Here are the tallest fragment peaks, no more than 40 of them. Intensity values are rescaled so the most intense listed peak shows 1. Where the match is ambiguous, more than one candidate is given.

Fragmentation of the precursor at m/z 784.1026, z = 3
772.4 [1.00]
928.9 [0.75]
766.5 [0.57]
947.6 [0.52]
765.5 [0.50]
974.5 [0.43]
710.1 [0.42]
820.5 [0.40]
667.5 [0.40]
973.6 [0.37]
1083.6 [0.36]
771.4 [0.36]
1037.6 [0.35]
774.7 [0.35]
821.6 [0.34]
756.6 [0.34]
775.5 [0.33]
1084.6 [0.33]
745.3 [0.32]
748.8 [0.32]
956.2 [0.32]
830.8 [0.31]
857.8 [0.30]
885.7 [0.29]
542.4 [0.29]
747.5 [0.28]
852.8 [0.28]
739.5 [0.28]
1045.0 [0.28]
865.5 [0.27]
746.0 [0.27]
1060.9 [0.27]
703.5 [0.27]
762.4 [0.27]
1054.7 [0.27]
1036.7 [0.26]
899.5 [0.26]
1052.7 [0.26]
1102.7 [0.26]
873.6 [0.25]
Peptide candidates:
1. VINIINAAQENSPITVVQALDK (0.90)
Mods: none; Formula: C103H176N28O34; Error: -1.9 ppm; Matched intensity: 30%; Neutral mass: 2349.286 Da; Order not shown by the fragments: V1-I4, Q9-S12, P13-I14, V16-L20
Ions assigned:
y7: 772.4
b6: 667.5
y10: 1083.6
y14++: 771.4
y18++: 956.2
y10++: 542.4
b14++: 739.5
b20++: 1045.0
y14-H2O++: 762.4
y17++: 899.5
b21++: 1102.7
y8: 873.6

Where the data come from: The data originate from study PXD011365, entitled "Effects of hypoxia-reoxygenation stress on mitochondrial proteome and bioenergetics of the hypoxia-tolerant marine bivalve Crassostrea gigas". The sample was sourced from Magallana gigas. Recorded for this sample: material: gill mitochondria; extract: phosphoprotein-enriched mitochondrial proteins. The protease used was trypsin. Fragment masses are of low resolution, good to about 0.5 m/z.